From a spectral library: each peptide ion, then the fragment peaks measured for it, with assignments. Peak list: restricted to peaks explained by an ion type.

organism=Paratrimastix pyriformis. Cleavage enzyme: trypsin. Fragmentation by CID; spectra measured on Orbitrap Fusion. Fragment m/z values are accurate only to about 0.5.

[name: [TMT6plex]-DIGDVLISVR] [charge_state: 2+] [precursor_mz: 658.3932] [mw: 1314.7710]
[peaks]
345.3[2551] b1;
458.1[1520] b2;
630.3[10000] b4;
649.3[4387] precursor-H2O^2;
686.5[9961] y6;
687.4[1251] y6 iso1;
729.3[2820] b5;
801.3[1613] y7;
842.4[3916] b6;
858.6[2942] y8;
955.6[1909] b7;
971.5[2737] y9
END
Certainty: near certain

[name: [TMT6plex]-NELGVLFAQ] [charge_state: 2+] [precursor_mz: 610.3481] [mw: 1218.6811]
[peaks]
201.2[430] y2-NH3;
218.3[4353] y2;
365.3[4814] y3;
473.2[465] b2;
478.3[6221] y4;
577.3[420] y5;
586.4[1108] b3;
601.5[3914] precursor-H2O^2;
634.3[870] y6;
643.2[638] b4;
742.4[8643] b5;
743.6[406] b5 iso1;
747.4[421] y7;
855.6[9443] b6;
1002.7[10000] b7;
1073.6[9126] b8
END
Certainty: near certain